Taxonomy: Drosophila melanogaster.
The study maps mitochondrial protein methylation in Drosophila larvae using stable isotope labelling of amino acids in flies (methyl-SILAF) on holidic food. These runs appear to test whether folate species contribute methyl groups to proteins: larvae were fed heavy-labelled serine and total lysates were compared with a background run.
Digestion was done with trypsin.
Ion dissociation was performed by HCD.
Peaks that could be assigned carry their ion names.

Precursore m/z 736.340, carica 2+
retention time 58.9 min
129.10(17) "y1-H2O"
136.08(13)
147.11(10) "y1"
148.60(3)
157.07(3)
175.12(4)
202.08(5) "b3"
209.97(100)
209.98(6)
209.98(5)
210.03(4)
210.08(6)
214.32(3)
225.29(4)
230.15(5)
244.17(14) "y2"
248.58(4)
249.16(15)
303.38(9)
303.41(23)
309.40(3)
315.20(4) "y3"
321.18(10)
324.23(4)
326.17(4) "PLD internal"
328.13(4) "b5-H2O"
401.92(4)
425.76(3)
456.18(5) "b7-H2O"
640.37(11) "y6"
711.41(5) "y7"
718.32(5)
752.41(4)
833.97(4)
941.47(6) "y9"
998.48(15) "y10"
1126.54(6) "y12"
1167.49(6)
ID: GSGGSGAGDDAPLDAPK - 0.99
Formula: C59H94N18O26
Intensity explained: 30%
Backbone bonds with an ion: 9 of 16
Source protein: LD42916p (Dmel\CG7806, Q9VLP5)
Residues: 601-617